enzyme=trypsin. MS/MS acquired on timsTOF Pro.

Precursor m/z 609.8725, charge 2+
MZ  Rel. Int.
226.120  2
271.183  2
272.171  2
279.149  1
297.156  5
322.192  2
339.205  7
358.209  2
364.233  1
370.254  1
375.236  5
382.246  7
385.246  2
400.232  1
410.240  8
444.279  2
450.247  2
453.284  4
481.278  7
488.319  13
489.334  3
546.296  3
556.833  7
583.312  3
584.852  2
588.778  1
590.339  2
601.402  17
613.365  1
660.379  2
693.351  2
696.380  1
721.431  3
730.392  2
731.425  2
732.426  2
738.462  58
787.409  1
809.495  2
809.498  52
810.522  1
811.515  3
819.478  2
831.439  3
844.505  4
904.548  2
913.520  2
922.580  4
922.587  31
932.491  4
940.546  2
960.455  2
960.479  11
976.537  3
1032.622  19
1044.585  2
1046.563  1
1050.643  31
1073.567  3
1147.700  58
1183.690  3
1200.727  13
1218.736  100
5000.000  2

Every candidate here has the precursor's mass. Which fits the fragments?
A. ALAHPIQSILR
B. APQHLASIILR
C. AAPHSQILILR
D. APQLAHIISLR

Candidate D.

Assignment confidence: 99%
Marked peaks:
m/z 1218.736: precursor
m/z 1147.700: y10
m/z 738.462: y6
m/z 809.498: y7
m/z 1050.643: y9
m/z 1032.622: y9-H2O
m/z 601.402: y5
m/z 488.319: y4
m/z 410.240: b4
m/z 481.278: b5
m/z 339.205: PQL internal
m/z 382.246: a4
m/z 297.156: b3
m/z 375.236: y3
m/z 844.505: b8
m/z 922.580: y8
m/z 453.284: y8-NH3^2
m/z 721.431: y6-NH3
m/z 660.379: PQLAHI internal
m/z 226.120: PQ internal
m/z 731.425: b7
m/z 450.247: QLAH internal
m/z 913.520: b9-H2O
m/z 358.209: y3-NH3
m/z 279.149: b3-H2O
m/z 364.233: HII internal